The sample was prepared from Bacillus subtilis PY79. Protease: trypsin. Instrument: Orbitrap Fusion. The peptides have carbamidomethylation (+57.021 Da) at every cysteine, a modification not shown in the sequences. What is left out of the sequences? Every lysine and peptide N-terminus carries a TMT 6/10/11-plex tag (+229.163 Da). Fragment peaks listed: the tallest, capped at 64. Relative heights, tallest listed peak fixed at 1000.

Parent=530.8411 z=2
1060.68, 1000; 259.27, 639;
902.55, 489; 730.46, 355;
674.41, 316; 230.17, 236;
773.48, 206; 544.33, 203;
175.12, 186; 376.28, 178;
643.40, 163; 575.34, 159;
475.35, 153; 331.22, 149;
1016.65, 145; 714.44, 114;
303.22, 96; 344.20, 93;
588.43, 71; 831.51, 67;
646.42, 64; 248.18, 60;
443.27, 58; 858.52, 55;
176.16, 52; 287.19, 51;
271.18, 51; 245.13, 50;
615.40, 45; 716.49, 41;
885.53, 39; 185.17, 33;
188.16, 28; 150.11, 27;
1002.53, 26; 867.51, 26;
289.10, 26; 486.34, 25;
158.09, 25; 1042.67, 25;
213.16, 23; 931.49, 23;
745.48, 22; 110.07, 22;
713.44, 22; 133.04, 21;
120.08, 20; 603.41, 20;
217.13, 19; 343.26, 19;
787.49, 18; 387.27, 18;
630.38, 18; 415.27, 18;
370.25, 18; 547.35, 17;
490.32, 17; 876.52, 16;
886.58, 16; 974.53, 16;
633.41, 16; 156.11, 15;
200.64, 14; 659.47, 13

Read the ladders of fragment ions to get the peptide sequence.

The 2+ precursor ion, m/z 530.8411, has neutral mass 1059.668 Da.

From the C-terminus, the y series, with water plus one proton (19.018) as its origin:
y1 175.12: +156.10 = R
y3 387.27: +212.15 = possibly L/I + V (order not shown)
y4 486.34: +99.07 = V
y5 633.41: +147.07 = F
y6 730.46: +97.05 = P
From the last y ion up to MH+: 330.21 = T with the terminal +229.16

b series, N-terminal end first, starting from the mass of a proton (1.007):
b1 331.22: +330.21 = T with the terminal +229.16
b3 575.34: +244.12 = possibly F + P, or L/I + M (order not shown)
b4 674.41: +99.07 = V
b5 773.48: +99.07 = V
The last b ion falls 269.18 short of MH+ minus water, which corresponds to possibly L/I + R (order not shown)

From b 773.48, y 175.12 and the neutral mass: 113.08 = L/I

TPFVVIR is the matched peptide, and its calculated mass is 1059.664 Da. The ladders do not distinguish L from I.

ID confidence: almost certain, 99%
Annotation: y1 175.12; y3 387.27; y4 486.34; y5 633.41; y6 730.46; b1 331.22; b3 575.34; b4 674.41; b5 773.48; y1-NH3 158.09; y2-NH3 271.18; y3-NH3 370.25; y6-NH3 713.44; a1 303.22; a3 547.35; a4 646.42; a5 745.48; precursor 1060.68; internal-PFV 344.20; internal-PFVV 443.27; Imm-F 120.08; intact tag 230.17